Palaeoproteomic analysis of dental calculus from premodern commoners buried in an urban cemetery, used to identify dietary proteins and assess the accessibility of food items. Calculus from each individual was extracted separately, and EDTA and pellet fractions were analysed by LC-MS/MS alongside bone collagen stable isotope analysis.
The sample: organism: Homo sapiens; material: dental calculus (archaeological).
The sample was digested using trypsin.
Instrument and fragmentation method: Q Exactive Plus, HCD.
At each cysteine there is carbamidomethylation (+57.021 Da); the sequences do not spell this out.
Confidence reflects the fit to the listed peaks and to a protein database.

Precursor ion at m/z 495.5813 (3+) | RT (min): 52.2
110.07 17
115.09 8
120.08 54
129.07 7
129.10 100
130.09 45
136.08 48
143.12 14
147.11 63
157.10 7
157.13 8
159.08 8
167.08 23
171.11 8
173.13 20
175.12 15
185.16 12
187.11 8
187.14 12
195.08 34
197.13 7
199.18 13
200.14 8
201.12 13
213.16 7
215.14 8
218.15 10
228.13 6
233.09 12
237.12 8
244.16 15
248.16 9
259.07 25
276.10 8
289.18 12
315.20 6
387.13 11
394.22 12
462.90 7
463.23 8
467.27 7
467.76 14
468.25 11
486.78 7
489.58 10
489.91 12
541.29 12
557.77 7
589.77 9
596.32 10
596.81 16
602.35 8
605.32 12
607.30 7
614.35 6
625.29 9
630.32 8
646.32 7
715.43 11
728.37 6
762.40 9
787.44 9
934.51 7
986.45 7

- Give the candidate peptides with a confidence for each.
  QM[Oxidation]QFFGARVN[Deamidated]AAK (0.90)

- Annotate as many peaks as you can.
  147.11 -> y1; 218.15 -> y2; 289.18 -> y3; 787.44 -> y8; 394.22 -> y8(2+); 934.51 -> y9; 467.76 -> y9(2+); 541.29 -> y10(2+); 605.32 -> y11(2+); 276.10 -> b2; 129.10 -> y1-H2O; 130.09 -> y1-NH3; 200.14 -> y2-H2O; 201.12 -> y2-NH3; 596.81 -> y11-NH3(2+); 259.07 -> b2-NH3; 387.13 -> b3-NH3; 589.77 -> b10-H2O(2+); 625.29 -> b11-H2O(2+); 489.58 -> precursor-H2O(3+); 489.91 -> precursor-NH3(3+); 120.08 -> imm F

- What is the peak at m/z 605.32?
  You are looking at y11(2+) at m/z 605.32, which corresponds to the last 11 residues (QFFGARVNAAK), charge 2+.

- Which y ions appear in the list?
  y1, y2, y3, y8, y9, y10 and y11.